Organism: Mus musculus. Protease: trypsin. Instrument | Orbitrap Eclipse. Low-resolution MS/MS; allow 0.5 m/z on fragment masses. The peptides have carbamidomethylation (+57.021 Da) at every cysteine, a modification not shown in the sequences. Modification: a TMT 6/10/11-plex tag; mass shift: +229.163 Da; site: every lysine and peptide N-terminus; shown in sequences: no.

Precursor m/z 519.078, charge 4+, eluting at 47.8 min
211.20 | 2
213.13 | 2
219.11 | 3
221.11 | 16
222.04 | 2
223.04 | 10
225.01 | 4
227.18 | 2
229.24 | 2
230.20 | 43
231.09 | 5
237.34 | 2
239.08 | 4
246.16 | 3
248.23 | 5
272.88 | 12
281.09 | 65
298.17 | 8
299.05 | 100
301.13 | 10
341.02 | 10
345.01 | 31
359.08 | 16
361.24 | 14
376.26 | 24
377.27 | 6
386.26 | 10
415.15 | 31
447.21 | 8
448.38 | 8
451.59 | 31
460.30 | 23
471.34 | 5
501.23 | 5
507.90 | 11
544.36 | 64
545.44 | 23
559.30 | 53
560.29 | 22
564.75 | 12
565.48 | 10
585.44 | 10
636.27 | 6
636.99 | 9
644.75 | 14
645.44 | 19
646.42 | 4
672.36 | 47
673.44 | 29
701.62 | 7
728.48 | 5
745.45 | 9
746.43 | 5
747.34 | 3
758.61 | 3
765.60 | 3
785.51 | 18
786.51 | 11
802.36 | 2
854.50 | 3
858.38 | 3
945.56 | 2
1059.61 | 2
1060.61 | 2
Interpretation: MVVLLCNLKPAK
Confidence: 0.99
Runners-up: -
Mods: only the fixed ones | Monoisotopic mass: 2072.2822 Da | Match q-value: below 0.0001 | Protein: Aminoacyl tRNA synthase complex-interacting multifunctional protein 1 (Aimp1, P31230) | Residues: 204-215 | Species: Mus musculus | Precursor neutral mass: 2072.283 Da
Interpreted peaks:
376.26: y1
447.21: y2
544.36: y3
272.88: y3 2+
451.59: y4 2+
507.90: y5 2+
564.75: y6 2+
644.75: y7 2+
701.62: y8 2+
361.24: b1
460.30: b2
559.30: b3
672.36: b4
785.51: b5
945.56: b6
1059.61: b7
765.60: b9 2+
377.27: y1 13C
545.44: y3 13C
560.29: b3 13C
786.51: b5 13C